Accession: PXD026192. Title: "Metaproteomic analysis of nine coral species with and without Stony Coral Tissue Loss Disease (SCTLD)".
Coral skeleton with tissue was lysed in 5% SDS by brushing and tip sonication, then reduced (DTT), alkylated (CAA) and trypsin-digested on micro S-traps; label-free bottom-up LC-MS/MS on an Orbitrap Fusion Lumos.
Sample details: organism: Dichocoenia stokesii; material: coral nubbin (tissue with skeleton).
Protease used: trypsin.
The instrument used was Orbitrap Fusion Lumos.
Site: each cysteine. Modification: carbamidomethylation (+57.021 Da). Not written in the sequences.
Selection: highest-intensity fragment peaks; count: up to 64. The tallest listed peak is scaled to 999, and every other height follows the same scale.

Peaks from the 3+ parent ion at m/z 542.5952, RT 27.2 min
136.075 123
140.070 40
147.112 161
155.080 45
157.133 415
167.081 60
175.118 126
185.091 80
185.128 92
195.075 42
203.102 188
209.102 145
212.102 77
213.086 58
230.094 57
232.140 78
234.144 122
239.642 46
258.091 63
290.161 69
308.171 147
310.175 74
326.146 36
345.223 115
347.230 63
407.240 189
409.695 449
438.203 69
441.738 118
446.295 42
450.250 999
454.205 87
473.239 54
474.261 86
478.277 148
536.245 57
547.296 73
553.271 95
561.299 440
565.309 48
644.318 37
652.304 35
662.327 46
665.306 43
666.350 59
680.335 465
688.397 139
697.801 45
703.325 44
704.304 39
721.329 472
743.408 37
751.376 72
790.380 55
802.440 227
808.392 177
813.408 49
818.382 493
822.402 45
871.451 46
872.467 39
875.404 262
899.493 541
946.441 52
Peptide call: HAVVASDAGPCSEIGR [confident]
Mods: only the fixed ones; Formula: C66H108N22O24S; Precursor error: +0.6 ppm; Share of listed intensity explained: 50%; Backbone bonds with an ion: 13 of 15; Residues the ladder does not order: H1-A2, S12-E13
Assigned peaks:
155.080,internal-GP
175.118,y1+
209.102,b2+
230.094,internal-PC-CO
232.140,y2+
239.642,b5++
258.091,internal-PC
290.161,b3-H2O+
308.171,b3+
345.223,y3+
407.240,b4+
409.695,y7++
438.203,y8++
478.277,b5+
547.296,b6-H2O+
561.299,y5+
565.309,b6+
662.327,b7-H2O+
680.335,b7+
703.325,y6-H2O+
704.304,y6-NH3+
721.329,y6+
751.376,b8+
790.380,b9-H2O+
808.392,b9+
818.382,y7+
875.404,y8+
946.441,y9+